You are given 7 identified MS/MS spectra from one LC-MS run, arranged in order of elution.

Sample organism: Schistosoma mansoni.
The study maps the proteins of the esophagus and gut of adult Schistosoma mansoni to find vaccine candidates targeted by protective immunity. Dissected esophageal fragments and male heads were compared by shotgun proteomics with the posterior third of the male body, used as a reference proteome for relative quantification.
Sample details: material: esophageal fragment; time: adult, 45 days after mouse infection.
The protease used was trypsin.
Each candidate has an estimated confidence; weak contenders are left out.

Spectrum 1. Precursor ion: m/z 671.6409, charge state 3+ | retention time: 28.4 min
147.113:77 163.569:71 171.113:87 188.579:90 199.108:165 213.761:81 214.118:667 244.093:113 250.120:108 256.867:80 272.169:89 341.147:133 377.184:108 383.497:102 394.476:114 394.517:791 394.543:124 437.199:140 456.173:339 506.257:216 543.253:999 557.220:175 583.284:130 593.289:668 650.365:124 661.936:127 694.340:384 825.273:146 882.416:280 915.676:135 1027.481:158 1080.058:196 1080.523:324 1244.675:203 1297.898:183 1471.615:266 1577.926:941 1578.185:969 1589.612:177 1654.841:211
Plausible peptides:
  VNYPDQDTPTSTTSGSQSK [fairly high]
Calculated mass: 2011.8971 Da
Protein's organism: Schistosoma mansoni
Peak labels:
- 147.113: y1
- 214.118: b2
- 341.147: PDQ internal
- 377.184: b3
- 456.173: PDQD internal
- 506.257: y5
- 557.220: PDQDT internal
- 593.289: y6
- 694.340: y7
- 882.416: y9
- 1080.523: y11

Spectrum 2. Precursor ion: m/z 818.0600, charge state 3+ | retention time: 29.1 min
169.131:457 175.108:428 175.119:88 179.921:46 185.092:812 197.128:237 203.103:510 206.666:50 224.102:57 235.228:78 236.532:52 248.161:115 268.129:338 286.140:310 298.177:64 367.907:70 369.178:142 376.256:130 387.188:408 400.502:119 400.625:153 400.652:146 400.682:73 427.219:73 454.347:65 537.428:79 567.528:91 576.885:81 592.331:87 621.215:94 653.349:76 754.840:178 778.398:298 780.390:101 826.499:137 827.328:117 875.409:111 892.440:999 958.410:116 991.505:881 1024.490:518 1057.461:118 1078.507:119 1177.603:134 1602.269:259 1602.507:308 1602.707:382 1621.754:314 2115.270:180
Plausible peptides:
  TTTTPVTEGSGDQSVVNGETDKTK [fairly high]
Calculated mass: 2451.1613 Da
Protein's organism: Schistosoma mansoni
Peak labels:
- 175.108: a2
- 185.092: b2-H2O
- 197.128: PV internal
- 203.103: b2
- 248.161: y2
- 286.140: b3-H2O
- 298.177: TPV internal
- 376.256: y3
- 387.188: b4-H2O
- 427.219: PVTE internal
- 592.331: y5
- 778.398: y7
- 875.409: y8-NH3
- 892.440: y8
- 991.505: y9
- 1024.490: y20^2
- 1177.603: y11
- 1621.754: y16

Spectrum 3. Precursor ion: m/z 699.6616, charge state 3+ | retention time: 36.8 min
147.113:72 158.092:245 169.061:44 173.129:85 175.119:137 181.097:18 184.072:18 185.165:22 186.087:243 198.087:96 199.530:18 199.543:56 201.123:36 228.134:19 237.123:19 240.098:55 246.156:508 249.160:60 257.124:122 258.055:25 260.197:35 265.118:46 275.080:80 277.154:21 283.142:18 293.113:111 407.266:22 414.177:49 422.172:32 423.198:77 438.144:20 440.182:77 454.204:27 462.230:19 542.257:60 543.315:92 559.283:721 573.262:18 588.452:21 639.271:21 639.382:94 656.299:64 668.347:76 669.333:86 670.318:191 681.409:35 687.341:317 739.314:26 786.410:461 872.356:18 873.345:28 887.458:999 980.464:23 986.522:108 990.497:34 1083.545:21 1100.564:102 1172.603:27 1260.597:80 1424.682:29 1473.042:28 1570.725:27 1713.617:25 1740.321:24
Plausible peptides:
  NAAGSATTYC[Carbamidomethyl]NVTVQPTDAR [high]
Calculated mass: 2095.9593 Da
Peak labels:
- 158.092: a2
- 169.061: b2-NH3
- 173.129: VT-CO internal
- 175.119: y1
- 181.097: y3^2
- 186.087: b2
- 201.123: VT internal
- 228.134: VQ internal
- 237.123: TY-CO internal
- 240.098: b3-NH3
- 246.156: y2
- 257.124: b3
- 265.118: TY internal
- 275.080: C[Carbamidomethyl]N internal
- 438.144: YC[Carbamidomethyl]N internal
- 454.204: b6-H2O
- 462.230: y4
- 542.257: y5-NH3
- 559.283: y5
- 573.262: b7
- 656.299: b8-H2O
- 669.333: y6-H2O
- 670.318: y6-NH3
- 687.341: y6
- 786.410: y7
- 887.458: y8
- 986.522: y9
- 1083.545: y10-NH3
- 1100.564: y10
- 1260.597: y11

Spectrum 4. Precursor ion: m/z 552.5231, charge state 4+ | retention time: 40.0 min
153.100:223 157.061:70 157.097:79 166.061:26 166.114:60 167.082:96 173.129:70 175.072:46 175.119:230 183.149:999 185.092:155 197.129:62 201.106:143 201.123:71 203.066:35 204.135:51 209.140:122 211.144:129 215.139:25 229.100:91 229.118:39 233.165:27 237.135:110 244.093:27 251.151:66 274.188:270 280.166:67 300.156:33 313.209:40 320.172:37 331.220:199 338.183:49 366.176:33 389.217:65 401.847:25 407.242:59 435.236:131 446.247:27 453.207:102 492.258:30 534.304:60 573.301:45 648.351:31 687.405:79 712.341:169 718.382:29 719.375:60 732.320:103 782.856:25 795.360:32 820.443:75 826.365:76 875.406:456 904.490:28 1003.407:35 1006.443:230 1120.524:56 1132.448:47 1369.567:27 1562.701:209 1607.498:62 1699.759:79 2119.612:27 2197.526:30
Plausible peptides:
  PIPSIHVNSIEDTENDDRR [fairly high]
Calculated mass: 2206.0614 Da
Protein's organism: Schistosoma mansoni
Peak labels:
- 166.114: y2^2
- 175.119: y1
- 183.149: a2
- 211.144: b2
- 313.209: y2-H2O
- 320.172: SIH-H2O internal
- 331.220: y2
- 338.183: SIH internal
- 435.236: PSIH internal
- 446.247: y3
- 453.207: y7^2
- 534.304: PSIHV internal
- 648.351: PSIHVN internal
- 732.320: y12^2
- 1003.407: y8-NH3
- 1132.448: y9-NH3
- 1562.701: y13
- 1699.759: y14

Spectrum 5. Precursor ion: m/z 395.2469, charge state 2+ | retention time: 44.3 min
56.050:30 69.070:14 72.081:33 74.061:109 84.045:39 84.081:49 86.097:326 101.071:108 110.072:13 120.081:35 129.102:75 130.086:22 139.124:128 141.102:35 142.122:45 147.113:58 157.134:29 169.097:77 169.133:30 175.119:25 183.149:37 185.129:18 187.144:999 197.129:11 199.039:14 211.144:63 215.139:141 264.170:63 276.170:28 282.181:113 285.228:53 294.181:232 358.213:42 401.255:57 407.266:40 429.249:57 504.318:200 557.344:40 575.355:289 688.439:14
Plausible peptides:
  TIAPLFK [high]
Calculated mass: 788.4796 Da
Protein's organism: Schistosoma mansoni
Peak labels:
- 74.061: a1
- 84.081: imm K-NH3
- 86.097: imm L/I
- 120.081: imm F
- 129.102: y1-H2O
- 130.086: y1-NH3
- 141.102: AP-CO internal
- 147.113: y1
- 157.134: IA-CO internal
- 169.097: AP internal
- 183.149: PL-CO internal
- 185.129: IA internal
- 187.144: a2
- 197.129: b2-H2O
- 211.144: PL internal
- 215.139: b2
- 276.170: y2-H2O
- 282.181: IAP internal
- 294.181: y2
- 358.213: PLF internal
- 407.266: y3
- 429.249: APLF internal
- 504.318: y4
- 575.355: y5
- 688.439: y6

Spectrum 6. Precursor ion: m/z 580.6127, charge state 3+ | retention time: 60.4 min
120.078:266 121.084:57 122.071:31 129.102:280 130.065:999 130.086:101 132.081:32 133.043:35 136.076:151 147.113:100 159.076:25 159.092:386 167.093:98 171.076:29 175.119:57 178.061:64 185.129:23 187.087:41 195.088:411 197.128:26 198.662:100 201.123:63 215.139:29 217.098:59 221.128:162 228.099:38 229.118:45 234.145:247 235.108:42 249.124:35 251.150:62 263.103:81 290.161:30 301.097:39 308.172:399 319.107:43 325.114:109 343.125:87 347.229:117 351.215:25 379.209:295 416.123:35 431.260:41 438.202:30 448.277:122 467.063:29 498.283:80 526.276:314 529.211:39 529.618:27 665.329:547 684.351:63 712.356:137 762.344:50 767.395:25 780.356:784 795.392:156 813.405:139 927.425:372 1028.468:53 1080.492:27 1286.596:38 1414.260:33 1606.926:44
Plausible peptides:
  GHLAFWTFDGC[Carbamidomethyl]TLSK [high]
Calculated mass: 1738.8137 Da
Peak labels:
- 129.102: y1-H2O
- 130.086: y1-NH3
- 133.043: imm C(cam)
- 147.113: y1
- 159.092: imm W
- 167.093: a2
- 185.129: LA internal
- 195.088: b2
- 197.128: TL-H2O internal
- 201.123: LS internal
- 215.139: TL internal
- 221.128: TF-CO internal
- 234.145: y2
- 235.108: FD-CO internal
- 249.124: TF internal
- 251.150: HL internal
- 263.103: FD internal
- 290.161: b3-H2O
- 301.097: GC[Carbamidomethyl]T-H2O internal
- 308.172: b3
- 319.107: GC[Carbamidomethyl]T internal
- 347.229: y3
- 351.215: a4
- 379.209: b4
- 448.277: y4
- 498.283: a5
- 526.276: b5
- 665.329: y6
- 712.356: b6
- 762.344: y7-H2O
- 780.356: y7
- 795.392: b7-H2O
- 813.405: b7
- 927.425: y8
- 1028.468: y9

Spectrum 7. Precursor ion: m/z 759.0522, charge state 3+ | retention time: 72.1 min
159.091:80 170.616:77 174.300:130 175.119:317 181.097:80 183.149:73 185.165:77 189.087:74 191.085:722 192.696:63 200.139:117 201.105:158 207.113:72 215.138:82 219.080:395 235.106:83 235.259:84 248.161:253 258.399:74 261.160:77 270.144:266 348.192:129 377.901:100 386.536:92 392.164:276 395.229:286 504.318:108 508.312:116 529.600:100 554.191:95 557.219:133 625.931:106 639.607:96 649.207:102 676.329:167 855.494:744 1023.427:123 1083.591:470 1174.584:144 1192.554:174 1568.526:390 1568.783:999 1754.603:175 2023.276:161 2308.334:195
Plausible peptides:
  SMSTVIKESDNPMSFLLFTK [fairly high]
Calculated mass: 2274.1276 Da
Peak labels:
- 191.085: a2
- 219.080: b2
- 248.161: y2
- 348.192: SFL internal
- 395.229: y3
- 508.312: y4
- 855.494: y7
- 1083.591: y9
- 1192.554: b11